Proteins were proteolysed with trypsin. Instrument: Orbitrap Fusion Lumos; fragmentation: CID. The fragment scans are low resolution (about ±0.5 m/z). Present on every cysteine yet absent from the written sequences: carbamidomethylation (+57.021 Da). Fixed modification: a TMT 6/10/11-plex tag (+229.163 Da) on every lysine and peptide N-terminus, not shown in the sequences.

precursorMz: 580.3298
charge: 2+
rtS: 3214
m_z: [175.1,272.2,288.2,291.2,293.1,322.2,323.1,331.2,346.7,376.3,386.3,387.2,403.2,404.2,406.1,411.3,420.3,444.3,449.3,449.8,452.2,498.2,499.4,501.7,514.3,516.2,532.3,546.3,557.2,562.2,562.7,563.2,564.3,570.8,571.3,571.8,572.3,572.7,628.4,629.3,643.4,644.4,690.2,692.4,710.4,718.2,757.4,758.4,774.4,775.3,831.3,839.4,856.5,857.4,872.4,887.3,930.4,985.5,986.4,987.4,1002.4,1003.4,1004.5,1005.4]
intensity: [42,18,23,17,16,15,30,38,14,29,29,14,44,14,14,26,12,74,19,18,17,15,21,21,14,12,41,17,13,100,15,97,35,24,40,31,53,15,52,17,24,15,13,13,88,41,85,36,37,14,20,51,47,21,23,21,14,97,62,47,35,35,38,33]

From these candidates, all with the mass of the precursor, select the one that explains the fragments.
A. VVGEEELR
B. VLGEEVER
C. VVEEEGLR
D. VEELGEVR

Answer: B (VLGEEVER). Match counts for b and y ions: 6 for A, 11 for B, 6 for C and 5 for D.

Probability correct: 99%
Marked peaks: 175.1 -> y1, 331.2 -> y5++, 403.2 -> y3, 404.2 -> y3 13C, 499.4 -> b3, 514.3 -> y4-H2O, 532.3 -> y4, 571.3 -> parent-H2O++, 628.4 -> b4, 629.3 -> b4 13C, 718.2 -> y6, 757.4 -> b5, 758.4 -> b5 13C, 831.3 -> y7, 856.5 -> b6, 857.4 -> b6 13C, 985.5 -> b7, 986.4 -> b7 13C